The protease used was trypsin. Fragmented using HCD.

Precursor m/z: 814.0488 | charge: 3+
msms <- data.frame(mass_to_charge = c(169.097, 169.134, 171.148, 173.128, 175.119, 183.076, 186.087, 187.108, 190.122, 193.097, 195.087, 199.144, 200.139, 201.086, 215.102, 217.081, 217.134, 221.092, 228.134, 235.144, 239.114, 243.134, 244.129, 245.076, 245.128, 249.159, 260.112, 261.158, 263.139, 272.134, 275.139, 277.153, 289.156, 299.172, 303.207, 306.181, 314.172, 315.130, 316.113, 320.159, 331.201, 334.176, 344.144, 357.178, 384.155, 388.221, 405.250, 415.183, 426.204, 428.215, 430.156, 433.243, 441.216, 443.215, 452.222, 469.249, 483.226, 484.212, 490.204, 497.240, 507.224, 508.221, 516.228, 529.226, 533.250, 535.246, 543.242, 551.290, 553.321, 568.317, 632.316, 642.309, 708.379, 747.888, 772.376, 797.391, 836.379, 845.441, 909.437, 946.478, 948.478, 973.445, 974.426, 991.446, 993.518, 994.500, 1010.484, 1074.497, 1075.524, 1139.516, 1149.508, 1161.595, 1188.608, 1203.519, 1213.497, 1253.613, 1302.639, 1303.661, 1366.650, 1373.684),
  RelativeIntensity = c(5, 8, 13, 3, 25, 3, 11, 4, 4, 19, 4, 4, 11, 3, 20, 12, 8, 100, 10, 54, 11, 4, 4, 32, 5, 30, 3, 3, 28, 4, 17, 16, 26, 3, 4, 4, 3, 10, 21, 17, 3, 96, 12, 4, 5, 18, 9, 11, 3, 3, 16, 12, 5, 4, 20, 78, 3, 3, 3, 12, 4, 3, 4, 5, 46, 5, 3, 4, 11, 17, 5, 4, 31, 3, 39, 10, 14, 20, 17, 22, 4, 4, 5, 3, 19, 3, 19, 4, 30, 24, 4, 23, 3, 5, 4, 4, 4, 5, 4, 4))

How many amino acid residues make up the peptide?
Number of residues: 21.

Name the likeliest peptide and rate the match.
YGLYVVDEANIETHGM[Oxidation]VPM[Oxidation]NR - very strong, 99%

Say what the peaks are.
  175.12 y_1
  533.25 y_4
  632.32 y_5
  836.38 y_7
  973.45 y_8
  1203.52 y_10
  221.09 b_2
  334.18 b_3
  497.24 b_4
  1010.48 b_9
  1366.65 b_12
  272.13 y_2-NH3
  469.25 y_4-CH4SO
  516.23 y_4-NH3
  568.32 y_5-CH4SO
  772.38 y_7-CH4SO
  909.44 y_8-CH4SO
  529.23 y_9-NH3++
  193.10 a_2
  306.18 a_3
  299.17 ANI internal
  314.17 VVD internal
  315.13 EAN internal
  316.11 DEA internal
  344.14 VDE internal
  357.18 NIE internal
  415.18 VDEA internal
  428.22 EANI internal
  430.16 DEAN internal
  433.24 GLYV internal
  443.22 VVDE internal

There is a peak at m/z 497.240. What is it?
Ion b_4 is the peak at m/z 497.240: the first 4 residues (YGLY), charge 1+.

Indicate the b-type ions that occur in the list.
b2, b3, b4, b9 and b12.